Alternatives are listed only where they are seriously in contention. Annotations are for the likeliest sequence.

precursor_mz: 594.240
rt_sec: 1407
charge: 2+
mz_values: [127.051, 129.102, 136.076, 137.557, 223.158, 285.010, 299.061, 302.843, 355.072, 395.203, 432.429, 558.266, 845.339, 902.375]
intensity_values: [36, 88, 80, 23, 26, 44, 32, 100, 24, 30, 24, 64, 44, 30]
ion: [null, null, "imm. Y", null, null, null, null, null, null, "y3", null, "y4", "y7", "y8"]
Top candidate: GGGGGGGDDYRYG
P(correct): 0.90
Also possible: none in contention
Calculated mass: 1186.4639 Da
Matched intensity: 39%
Bond coverage: 4 of 12

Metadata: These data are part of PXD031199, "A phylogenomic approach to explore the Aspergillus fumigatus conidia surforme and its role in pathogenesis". Experimental condition: material: conidial surface peptides (trypsin shaving); medium: potato dextrose agar. Enzyme: trypsin. Acquired on Q Exactive HF.